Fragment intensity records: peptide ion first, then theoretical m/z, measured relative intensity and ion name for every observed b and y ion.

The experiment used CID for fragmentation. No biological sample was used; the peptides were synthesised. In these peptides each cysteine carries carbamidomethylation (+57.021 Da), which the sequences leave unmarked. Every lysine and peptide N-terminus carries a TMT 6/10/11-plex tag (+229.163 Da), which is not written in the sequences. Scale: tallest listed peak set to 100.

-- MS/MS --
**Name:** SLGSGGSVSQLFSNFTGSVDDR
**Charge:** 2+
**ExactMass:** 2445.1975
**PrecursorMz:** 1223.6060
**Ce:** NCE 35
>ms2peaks
(1097.4858 100%) [y10]
(1089.5737 76%) [b10]
(874.4832 75%) [b8]
(1572.7289 73%) [y14]
(1202.6578 68%) [b11]
(1244.5542 65%) [y11]
(1349.7262 62%) [b12]
(775.4147 56%) [b7]
(961.5152 46%) [b9]
(1010.4537 41%) [y9]
(749.3424 36%) [y7]
(1357.6383 34%) [y12]
(1550.8011 31%) [b14]
(896.4108 29%) [y8]
(1008.9665 29%) [y20 2+]
(648.2947 28%) [y6]
(1436.7583 28%) [b13]
(1872.8722 28%) [y18]
(688.3827 27%) [b6]
(1485.6969 26%) [y13]
(1697.8696 25%) [b15]
(631.3613 23%) [b5]
(574.3398 19%) [b4]
(487.3078 16%) [b3]
(1798.9172 16%) [b16]
(1815.8508 11%) [y17]
(1959.9043 11%) [y19]
(430.2863 10%) [b2]
(1671.7972 9%) [y15]
(1942.9708 9%) [b18]
(879.9183 8%) [y16 2+]
(504.2412 7%) [y4]
(591.2733 6%) [y5]
(405.1729 5%) [y3]
(743.3521 3%) [y13 2+]
(836.4023 3%) [y15 2+]
(980.4557 3%) [y19 2+]
(1758.8293 3%) [y16]
(1855.9387 3%) [b17]
(786.8681 2%) [y14 2+]
(1065.5085 2%) [y21 2+]
(936.9398 1%) [y18 2+]

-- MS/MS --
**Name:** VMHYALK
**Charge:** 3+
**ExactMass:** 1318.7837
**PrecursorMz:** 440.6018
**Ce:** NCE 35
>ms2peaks
(489.3598 100%) [y2]
(416.2229 86%) [b5 2+]
(560.3969 80%) [y3]
(597.3380 74%) [b3]
(380.7043 66%) [b4 2+]
(376.2757 57%) [y1]
(299.1726 54%) [b3 2+]
(460.2791 22%) [b2]
(472.7649 16%) [b6 2+]
(723.4603 15%) [y4]
(362.2338 9%) [y4 2+]
(245.1835 3%) [y2 2+]
(430.7632 3%) [y5 2+]
(329.2386 2%) [b1]
(496.2834 1%) [y6 2+]

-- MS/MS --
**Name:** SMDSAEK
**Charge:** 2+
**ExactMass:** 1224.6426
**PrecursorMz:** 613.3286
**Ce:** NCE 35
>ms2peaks
(563.2697 100%) [b3]
(663.3875 89%) [y4]
(376.2757 32%) [y1]
(850.3814 23%) [b6]
(576.3555 18%) [y3]
(778.4144 15%) [y5]
(505.3183 14%) [y2]
(909.4549 14%) [y6]
(650.3017 10%) [b4]
(448.2427 9%) [b2]
(317.2022 8%) [b1]
(721.3388 8%) [b5]
(455.2311 2%) [y6 2+]
(332.1974 1%) [y4 2+]

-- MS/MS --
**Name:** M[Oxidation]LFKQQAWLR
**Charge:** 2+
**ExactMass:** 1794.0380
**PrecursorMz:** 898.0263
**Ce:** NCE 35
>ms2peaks
(810.9705 100%) [b9 2+]
(801.4366 79%) [y6]
(1620.9336 48%) [b9]
(1305.7629 43%) [y8]
(1158.6945 32%) [y7]
(994.6160 27%) [b4]
(474.2823 26%) [y3]
(545.3195 23%) [y4]
(653.3851 23%) [y8 2+]
(1321.7703 23%) [b7]
(1418.8469 22%) [y9]
(377.2056 19%) [b1]
(673.3780 17%) [y5]
(709.9271 17%) [y9 2+]
(754.4284 13%) [b8 2+]
(1122.6746 12%) [b5]
(1507.8496 12%) [b8]
(401.2219 10%) [y6 2+]
(625.8702 10%) [b6 2+]
(661.3887 10%) [b7 2+]
(1250.7332 10%) [b6]
(490.2897 7%) [b2]
(637.3581 6%) [b3]
(561.8409 3%) [b5 2+]
(337.1927 2%) [y5 2+]
(288.2030 1%) [y2]

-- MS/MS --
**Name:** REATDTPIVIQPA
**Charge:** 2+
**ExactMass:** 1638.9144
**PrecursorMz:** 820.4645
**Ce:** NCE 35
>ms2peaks
(727.4142 100%) [b11 2+]
(802.4257 26%) [b5]
(663.3849 23%) [b10 2+]
(775.9406 17%) [b12 2+]
(606.8429 13%) [b9 2+]
(1453.8212 12%) [b11]
(1325.7626 8%) [b10]
(557.3087 6%) [b8 2+]
(1212.6786 6%) [b9]
(1113.6101 4%) [b8]
(838.5033 3%) [y8]
(903.4733 3%) [b6]
(527.3188 2%) [y5]
(737.4556 2%) [y7]

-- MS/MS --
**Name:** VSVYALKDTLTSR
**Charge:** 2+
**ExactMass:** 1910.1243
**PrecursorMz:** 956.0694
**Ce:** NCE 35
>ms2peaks
(1334.8083 100%) [b8]
(577.3304 89%) [y5]
(1582.9001 29%) [y12]
(1396.7998 28%) [y10]
(1233.7365 23%) [y9]
(749.4395 22%) [b5]
(667.9078 20%) [b8 2+]
(678.4024 18%) [b4]
(791.9537 17%) [y12 2+]
(416.2707 16%) [b2]
(515.3391 15%) [b3]
(1162.6993 15%) [y8]
(692.3574 14%) [y6]
(862.5236 14%) [b6]
(1049.6152 14%) [y7]
(869.0135 13%) [b12 2+]
(1219.7815 13%) [b7]
(774.9737 10%) [b10 2+]
(825.4976 10%) [b11 2+]
(329.2386 9%) [b1]
(1495.8682 7%) [y11]
(1737.0199 7%) [b12]
(698.9035 6%) [y10 2+]
(718.4317 6%) [b9 2+]
(610.3943 4%) [b7 2+]
(748.4377 4%) [y11 2+]
(363.1987 3%) [y3]
(476.2827 3%) [y4]
(1435.8561 3%) [b9]
(1548.9402 3%) [b10]
(346.6823 2%) [y6 2+]
(617.3718 2%) [y9 2+]
(1649.9878 2%) [b11]
(581.8533 1%) [y8 2+]

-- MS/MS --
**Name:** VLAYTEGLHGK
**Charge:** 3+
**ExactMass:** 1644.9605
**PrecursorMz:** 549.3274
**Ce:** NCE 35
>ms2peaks
(433.2972 100%) [y2]
(285.6817 57%) [y3 2+]
(570.3561 40%) [y3]
(607.3425 27%) [b9 2+]
(1076.6189 27%) [b8]
(963.5349 24%) [b7]
(370.7345 18%) [y5 2+]
(376.2757 14%) [y1]
(906.5134 13%) [b6]
(676.4232 11%) [b4]
(513.3598 8%) [b3]
(635.8533 8%) [b10 2+]
(659.3718 8%) [y10 2+]
(777.4708 6%) [b5]
(740.4617 5%) [y5]
(329.2386 4%) [b1]
(342.2237 4%) [y4 2+]
(435.2558 4%) [y6 2+]
(442.3227 3%) [b2]
(485.7796 3%) [y7 2+]
(602.8298 2%) [y9 2+]
(683.4402 2%) [y4]
(567.3113 1%) [y8 2+]
(869.5042 1%) [y6]

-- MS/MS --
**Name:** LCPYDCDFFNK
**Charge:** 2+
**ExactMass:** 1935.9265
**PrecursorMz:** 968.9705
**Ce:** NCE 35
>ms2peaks
(878.4280 100%) [b5]
(1059.5131 83%) [y6]
(784.4555 79%) [y4]
(1153.4856 61%) [b7]
(1434.6561 51%) [y9]
(503.2849 35%) [b2]
(669.3053 34%) [y8 2+]
(376.2757 21%) [y1]
(1594.6868 19%) [y10]
(490.3187 17%) [y2]
(343.2543 16%) [b1]
(637.3871 16%) [y3]
(1174.5400 14%) [y7]
(899.4824 10%) [y5]
(797.8470 9%) [y10 2+]
(1561.6653 9%) [b10]
(1447.6224 8%) [b9]
(763.4010 7%) [b4]
(1300.5540 7%) [b8]
(1337.6034 5%) [y8]
(587.7737 3%) [y7 2+]
(600.3377 3%) [b3]
(1038.4586 3%) [b6]
(530.2602 2%) [y6 2+]

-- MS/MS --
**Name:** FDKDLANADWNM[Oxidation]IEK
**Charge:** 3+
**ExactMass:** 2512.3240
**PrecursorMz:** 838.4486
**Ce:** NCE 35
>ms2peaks
(817.9326 100%) [b10 2+]
(724.8929 21%) [b9 2+]
(482.7788 9%) [b4 2+]
(505.3183 6%) [y2]
(874.9540 6%) [b11 2+]
(948.4717 6%) [b12 2+]
(1065.5601 6%) [y6]
(618.4024 5%) [y3]
(631.8609 5%) [b7 2+]
(376.2757 3%) [y1]
(492.2656 3%) [b2]
(667.3795 3%) [b8 2+]
(879.4807 3%) [y5]
(1011.5402 3%) [y13 2+]
(1069.5350 3%) [b14 2+]
(539.3209 2%) [b5 2+]
(574.8394 2%) [b6 2+]
(765.4378 2%) [y4]
(1005.0138 2%) [b13 2+]
(1180.5870 2%) [y7]
(1148.6716 1%) [b6]
(1448.7786 1%) [b9]
(1549.7882 1%) [y11]

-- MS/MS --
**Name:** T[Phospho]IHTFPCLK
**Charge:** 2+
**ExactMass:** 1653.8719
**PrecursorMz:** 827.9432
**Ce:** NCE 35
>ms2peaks
(746.4432 100%) [y4]
(1131.6182 42%) [y7]
(893.5116 40%) [y5]
(376.2757 31%) [y1]
(994.5593 23%) [y6]
(1244.7023 23%) [y8]
(640.3090 22%) [b8 2+]
(503.7517 19%) [b6 2+]
(411.1842 15%) [b1]
(909.4433 11%) [b5]
(661.3272 10%) [b3]
(489.3598 9%) [y2]
(762.3749 9%) [b4]
(1279.6107 8%) [b8]
(524.2683 6%) [b2]
(622.8548 6%) [y8 2+]
(649.3904 6%) [y3]
(1006.4960 5%) [b6]
(583.7670 3%) [b7 2+]
(447.2595 2%) [y5 2+]
(455.2253 2%) [b5 2+]
(1166.5267 2%) [b7]
(566.3127 1%) [y7 2+]

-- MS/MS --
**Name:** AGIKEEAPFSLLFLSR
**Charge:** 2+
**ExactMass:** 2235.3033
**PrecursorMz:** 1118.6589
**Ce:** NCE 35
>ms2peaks
(1086.6559 100%) [b6]
(858.0108 76%) [b12 2+]
(1150.6619 75%) [y10]
(968.5589 67%) [y15 2+]
(1079.6248 65%) [y9]
(801.4688 55%) [b11 2+]
(957.6133 47%) [b5]
(1157.6930 47%) [b7]
(1279.7045 45%) [y11]
(931.5450 42%) [b13 2+]
(1408.7471 36%) [y12]
(744.9268 30%) [b10 2+]
(828.5707 30%) [b4]
(883.5061 25%) [y13 2+]
(1031.6030 18%) [b15 2+]
(1766.0050 18%) [y13]
(988.0871 13%) [b14 2+]
(835.5036 12%) [y7]
(1936.1105 12%) [y15]
(701.4108 11%) [b9 2+]
(471.3128 10%) [b3]
(1715.0144 10%) [b12]
(1601.9303 9%) [b11]
(358.2288 8%) [b2]
(522.3035 8%) [y4]
(635.3875 8%) [y5]
(1401.8142 8%) [b9]
(1862.0828 8%) [b13]
(748.4716 6%) [y6]
(940.0482 6%) [y14 2+]
(982.5720 6%) [y8]
(1488.8462 6%) [b10]
(1975.1669 5%) [b14]
(375.2350 3%) [y3]
(627.8765 3%) [b8 2+]
(1879.0891 3%) [y14]
(1254.7458 2%) [b8]
(540.3160 1%) [y9 2+]